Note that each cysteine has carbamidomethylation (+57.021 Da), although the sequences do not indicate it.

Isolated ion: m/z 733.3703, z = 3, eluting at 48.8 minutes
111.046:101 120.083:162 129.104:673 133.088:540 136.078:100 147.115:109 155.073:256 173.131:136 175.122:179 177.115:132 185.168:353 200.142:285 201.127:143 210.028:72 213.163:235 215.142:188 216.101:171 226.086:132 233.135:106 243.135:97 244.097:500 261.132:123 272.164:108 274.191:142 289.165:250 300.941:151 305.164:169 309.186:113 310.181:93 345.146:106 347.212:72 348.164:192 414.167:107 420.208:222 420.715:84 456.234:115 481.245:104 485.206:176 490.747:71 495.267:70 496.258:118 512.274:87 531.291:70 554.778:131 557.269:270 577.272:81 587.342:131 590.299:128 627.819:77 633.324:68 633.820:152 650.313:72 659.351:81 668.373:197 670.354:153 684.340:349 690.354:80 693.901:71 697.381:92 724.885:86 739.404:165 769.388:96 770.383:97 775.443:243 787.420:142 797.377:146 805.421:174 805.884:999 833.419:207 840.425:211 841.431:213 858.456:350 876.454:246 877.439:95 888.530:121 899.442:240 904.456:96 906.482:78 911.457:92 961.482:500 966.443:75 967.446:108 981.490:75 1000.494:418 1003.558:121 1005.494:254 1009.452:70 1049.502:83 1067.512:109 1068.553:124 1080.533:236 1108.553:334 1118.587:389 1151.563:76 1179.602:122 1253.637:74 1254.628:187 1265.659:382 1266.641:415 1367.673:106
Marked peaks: y1 +K 147.12; y2 +Y 310.18; y4 +TT 512.27; y6 +GV 668.37; y7 +A 739.40; y8 +C 899.44; y9 +T 1000.49; b8 769.39; b9 +A 840.43; b10 +A 911.46; y1-H2O 129.10; b12-H2O 1067.51; imm. Y 136.08; b9 isotope 841.43
Plausible peptides:
- VPEGLDSAAASSITCAGVTTYK (confidence 0.90)
PTMs: only the fixed ones
Formula: C93H152N24O35S
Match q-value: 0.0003
Measured neutral mass: 2197.089 Da
Order taken from the database: V1-A8, S11-I13, G17-V18
Further peaks fit a co-eluting peptide: AKFDDITASLVER, charge 2, m/z 732.90; its peaks: y1 175.12; b2 200.14; b3 347.21; b5 577.27; b6 690.35; y7 775.44; y8 888.53; y9 1003.56; y10 1118.59; y11 1265.66

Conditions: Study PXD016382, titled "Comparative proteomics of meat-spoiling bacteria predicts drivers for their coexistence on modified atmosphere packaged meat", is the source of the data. The sample: material: bacterial cells; medium: meat simulation medium; time: exponential growth phase. The enzyme used for digestion was trypsin. Data were collected with HCD fragmentation on Q Exactive HF-X.